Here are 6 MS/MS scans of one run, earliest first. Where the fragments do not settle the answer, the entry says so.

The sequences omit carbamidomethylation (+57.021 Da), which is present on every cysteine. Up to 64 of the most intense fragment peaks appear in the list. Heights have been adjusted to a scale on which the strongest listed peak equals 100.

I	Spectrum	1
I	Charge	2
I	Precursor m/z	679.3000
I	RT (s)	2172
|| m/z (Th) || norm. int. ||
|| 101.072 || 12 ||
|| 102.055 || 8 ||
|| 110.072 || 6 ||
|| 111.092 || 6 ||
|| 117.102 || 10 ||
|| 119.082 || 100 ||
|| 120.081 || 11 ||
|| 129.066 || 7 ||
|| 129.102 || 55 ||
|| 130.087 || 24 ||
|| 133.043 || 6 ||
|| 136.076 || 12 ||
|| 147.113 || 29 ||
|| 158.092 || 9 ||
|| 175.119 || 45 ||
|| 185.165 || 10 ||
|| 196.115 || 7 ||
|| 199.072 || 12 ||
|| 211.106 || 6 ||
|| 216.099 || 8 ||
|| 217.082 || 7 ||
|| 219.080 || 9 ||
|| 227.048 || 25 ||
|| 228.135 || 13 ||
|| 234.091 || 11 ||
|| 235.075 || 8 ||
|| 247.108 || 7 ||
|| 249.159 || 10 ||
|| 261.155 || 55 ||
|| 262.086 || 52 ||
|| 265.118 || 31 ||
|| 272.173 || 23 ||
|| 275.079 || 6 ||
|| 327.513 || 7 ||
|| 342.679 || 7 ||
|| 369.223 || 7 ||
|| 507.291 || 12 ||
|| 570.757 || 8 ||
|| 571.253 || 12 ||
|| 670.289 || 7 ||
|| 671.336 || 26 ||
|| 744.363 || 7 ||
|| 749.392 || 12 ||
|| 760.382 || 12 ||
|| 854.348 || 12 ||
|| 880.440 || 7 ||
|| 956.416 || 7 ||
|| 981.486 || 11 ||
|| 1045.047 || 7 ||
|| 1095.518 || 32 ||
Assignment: TCNTMNQFVNK via the M+1 peak, favoured, 75%; else TCN[Deamidated]TMNQFVNK, outside chance, 10%
Peak assignments, taking the likeliest candidate: {"y1 +K": 147.113, "y2 +N": 261.155, "y4 +FV": 507.291, "y6 +NQ": 749.392, "y7 +M": 880.440, "y8 +T": 981.486, "y9 +N": 1095.518, "b2 +TC": 262.086, "y1-18": 129.102, "y1-17": 130.087, "a2": 234.091, "precursor-17^2": 670.289, "immonium Q": 101.072, "immonium F": 120.081, "immonium C(cam)": 133.043}

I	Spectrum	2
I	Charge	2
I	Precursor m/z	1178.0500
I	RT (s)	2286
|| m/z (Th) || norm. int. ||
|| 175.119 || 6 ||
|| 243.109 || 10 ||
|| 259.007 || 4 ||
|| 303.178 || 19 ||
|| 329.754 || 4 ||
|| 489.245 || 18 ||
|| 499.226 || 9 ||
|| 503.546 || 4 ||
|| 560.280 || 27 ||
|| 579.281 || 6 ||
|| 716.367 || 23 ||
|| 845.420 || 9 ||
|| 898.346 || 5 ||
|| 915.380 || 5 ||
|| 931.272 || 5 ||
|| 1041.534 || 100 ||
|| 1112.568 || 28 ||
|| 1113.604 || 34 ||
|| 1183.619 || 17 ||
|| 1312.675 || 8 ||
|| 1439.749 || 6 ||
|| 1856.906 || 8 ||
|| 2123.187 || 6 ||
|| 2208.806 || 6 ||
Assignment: NQANACQQQQAAPVEGVAGEQR via the M+1 peak, probable, 90%
Formula: C93H152N34O36S
Backbone bonds with an ion: 12 of 21
Peak assignments: {"y1 +R": 175.119, "y2 +Q": 303.178, "y4 +GE": 489.245, "y5 +A": 560.280, "y7 +GV": 716.367, "y8 +E": 845.420, "y10 +PV": 1041.534, "y11 +A": 1112.568, "y12 +A": 1183.619, "y14 +QQ": 1439.749, "b2 +NQ": 243.109, "b5 +ANA": 499.226, "b8 +CQQ": 915.380, "b8-17": 898.346}

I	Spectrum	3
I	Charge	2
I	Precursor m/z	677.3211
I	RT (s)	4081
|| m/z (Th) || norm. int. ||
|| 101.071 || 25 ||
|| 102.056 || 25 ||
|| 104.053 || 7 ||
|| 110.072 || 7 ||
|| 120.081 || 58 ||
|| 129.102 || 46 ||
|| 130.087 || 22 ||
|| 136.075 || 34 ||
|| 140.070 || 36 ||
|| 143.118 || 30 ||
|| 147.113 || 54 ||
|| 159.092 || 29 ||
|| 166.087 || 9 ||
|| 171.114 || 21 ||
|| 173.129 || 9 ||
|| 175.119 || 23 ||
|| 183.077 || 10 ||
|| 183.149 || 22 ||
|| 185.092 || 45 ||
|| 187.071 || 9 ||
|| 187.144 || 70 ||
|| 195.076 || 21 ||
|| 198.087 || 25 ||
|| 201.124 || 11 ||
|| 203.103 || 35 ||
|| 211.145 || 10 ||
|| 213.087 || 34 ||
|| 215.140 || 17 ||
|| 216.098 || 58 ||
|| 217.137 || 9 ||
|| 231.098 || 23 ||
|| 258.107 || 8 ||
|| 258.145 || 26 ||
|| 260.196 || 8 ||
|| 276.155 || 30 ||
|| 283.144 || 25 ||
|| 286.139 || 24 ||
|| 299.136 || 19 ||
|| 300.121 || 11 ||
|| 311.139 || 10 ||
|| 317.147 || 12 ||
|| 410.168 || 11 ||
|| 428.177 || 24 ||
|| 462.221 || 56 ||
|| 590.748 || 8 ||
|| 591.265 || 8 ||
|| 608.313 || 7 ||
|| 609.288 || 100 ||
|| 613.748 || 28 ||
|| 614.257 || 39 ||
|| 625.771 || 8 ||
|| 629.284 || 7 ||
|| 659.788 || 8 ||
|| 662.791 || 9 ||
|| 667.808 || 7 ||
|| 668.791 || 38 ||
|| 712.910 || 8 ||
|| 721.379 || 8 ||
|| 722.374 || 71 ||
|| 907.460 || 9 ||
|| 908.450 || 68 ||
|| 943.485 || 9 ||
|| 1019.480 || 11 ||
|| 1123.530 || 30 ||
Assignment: ETSQWLFGEQ[Deamidated]K, secure, 99%
Formula: C61H88N14O21
Precursor error: +2.1 ppm
Backbone bonds with an ion: 7 of 10
Peak assignments: {"y1 +K": 147.113, "y2 +Q[Deamidated]": 276.155, "y4 +GE": 462.221, "y5 +F": 609.288, "y6 +L": 722.374, "y7 +W": 908.450, "b2 +ET": 231.098, "y1-18": 129.102, "y1-17": 130.087, "y2-18": 258.145, "y8-17": 1019.480, "b2-18": 213.087, "b3-18": 300.121, "b4-18": 428.177, "b5-18": 614.257, "a1": 102.056, "a2": 203.103, "int. GE": 187.071, "int. SQ-18": 198.087, "int. SQ": 216.098, "int. TSQ-18": 299.136, "int. TSQ": 317.147, "immonium Q": 101.071, "immonium F": 120.081, "immonium W": 159.092}

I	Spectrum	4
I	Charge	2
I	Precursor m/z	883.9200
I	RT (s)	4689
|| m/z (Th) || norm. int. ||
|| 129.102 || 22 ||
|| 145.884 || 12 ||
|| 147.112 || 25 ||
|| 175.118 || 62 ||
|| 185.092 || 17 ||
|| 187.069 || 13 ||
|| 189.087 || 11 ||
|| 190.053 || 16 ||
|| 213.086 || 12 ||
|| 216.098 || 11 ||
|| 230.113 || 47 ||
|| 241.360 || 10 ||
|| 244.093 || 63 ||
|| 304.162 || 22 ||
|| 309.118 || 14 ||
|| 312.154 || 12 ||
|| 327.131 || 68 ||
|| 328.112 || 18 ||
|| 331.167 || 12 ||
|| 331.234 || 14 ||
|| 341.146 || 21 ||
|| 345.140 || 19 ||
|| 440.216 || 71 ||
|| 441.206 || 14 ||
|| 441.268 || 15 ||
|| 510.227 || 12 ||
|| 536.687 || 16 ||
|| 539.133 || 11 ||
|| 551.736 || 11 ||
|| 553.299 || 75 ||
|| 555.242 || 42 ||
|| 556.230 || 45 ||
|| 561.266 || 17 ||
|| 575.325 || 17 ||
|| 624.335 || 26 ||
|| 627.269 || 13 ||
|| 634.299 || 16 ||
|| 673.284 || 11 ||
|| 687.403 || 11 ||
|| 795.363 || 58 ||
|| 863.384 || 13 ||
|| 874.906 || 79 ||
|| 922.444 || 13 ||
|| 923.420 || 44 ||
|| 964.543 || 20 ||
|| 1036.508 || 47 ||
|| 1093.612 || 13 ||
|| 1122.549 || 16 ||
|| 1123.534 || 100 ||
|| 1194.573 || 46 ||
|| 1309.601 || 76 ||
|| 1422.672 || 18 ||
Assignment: QDTLDASLQSFQQ[Deamidated]ER, favoured, 65%; else QDTLDASLQSFQ[Deamidated]QER, outside chance, 30%
Peak assignments, taking the likeliest candidate: {"y1 +R": 175.118, "y2 +E": 304.162, "y4 +QQ[Deamidated]": 561.266, "y6 +SF": 795.363, "y7 +Q": 923.420, "y8 +L": 1036.508, "y9 +S": 1123.534, "y10 +A": 1194.573, "y11 +D": 1309.601, "y12 +L": 1422.672, "b2 +QD": 244.093, "b3 +T": 345.140, "b3-18": 327.131, "b3-17": 328.112, "b4-18": 440.216, "b4-17": 441.206, "b5-18": 555.242, "b5-17": 556.230, "b6-17": 627.269, "a2": 216.098, "precursor-18^2": 874.906, "int. DA": 187.069}

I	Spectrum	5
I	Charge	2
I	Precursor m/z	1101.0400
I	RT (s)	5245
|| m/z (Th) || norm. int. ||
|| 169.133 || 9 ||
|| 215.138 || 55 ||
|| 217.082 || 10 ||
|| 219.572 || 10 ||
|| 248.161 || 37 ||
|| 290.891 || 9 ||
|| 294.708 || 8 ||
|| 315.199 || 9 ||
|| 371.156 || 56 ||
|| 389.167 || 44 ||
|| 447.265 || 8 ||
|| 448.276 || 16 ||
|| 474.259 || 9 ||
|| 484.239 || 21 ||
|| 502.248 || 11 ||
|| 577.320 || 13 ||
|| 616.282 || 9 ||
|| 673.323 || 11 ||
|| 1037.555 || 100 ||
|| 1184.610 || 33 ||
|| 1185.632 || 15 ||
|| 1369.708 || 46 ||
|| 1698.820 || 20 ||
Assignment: ATDTINSQGQFPSYLETVTK via the M+1 peak, probable, 90%
Formula: C96H150N24O35
Backbone bonds with an ion: 9 of 19
Peak assignments: {"y2 +TK": 248.161, "y4 +TV": 448.276, "y5 +E": 577.320, "y9": 1037.555, "y10 +F": 1184.610, "y12 +GQ": 1369.708, "y15 +NSQ": 1698.820, "b4": 389.167, "b5 +I": 502.248, "b6 +N": 616.282, "b4-18": 371.156, "b5-18": 484.239, "a5": 474.259, "int. TI": 215.138, "int. TD": 217.082}

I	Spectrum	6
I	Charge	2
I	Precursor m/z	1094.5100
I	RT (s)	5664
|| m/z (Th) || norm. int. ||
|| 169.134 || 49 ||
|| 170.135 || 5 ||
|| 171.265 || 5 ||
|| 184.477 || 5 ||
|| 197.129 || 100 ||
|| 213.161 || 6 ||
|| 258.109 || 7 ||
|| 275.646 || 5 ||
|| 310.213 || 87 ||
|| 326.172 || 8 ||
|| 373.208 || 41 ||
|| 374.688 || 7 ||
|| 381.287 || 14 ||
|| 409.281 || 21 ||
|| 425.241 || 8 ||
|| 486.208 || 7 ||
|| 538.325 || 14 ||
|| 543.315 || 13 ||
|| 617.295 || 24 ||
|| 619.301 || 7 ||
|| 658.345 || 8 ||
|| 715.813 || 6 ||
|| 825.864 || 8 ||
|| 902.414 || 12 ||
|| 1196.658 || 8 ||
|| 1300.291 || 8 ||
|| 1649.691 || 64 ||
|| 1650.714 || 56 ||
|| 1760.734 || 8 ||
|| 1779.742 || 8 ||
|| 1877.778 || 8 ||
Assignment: PVIVEPMEQFDDEDGLPEK via the M+1 peak, probable, 90%
Formula: C96H147N21O35S
Backbone bonds with an ion: 8 of 18
Peak assignments: {"y3 +PEK": 373.208, "y5 +GL": 543.315, "y6 +D": 658.345, "y8 +DE": 902.414, "y14": 1649.691, "b2 +PV": 197.129, "b3 +I": 310.213, "b4 +V": 409.281, "b5 +E": 538.325, "y15-18": 1760.734, "a2": 169.134, "a4": 381.287, "int. VI": 213.161, "int. EQ": 258.109, "int. VEP": 326.172, "a2 isotope": 170.135}

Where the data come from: Species sampled: Homo sapiens. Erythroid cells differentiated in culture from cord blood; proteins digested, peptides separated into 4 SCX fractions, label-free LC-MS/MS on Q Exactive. Experimental condition: material: erythroid cells differentiated from umbilical cord blood; fraction: SCX fraction 2; method: label-free, Q Exactive. Enzyme: trypsin. These are HCD spectra.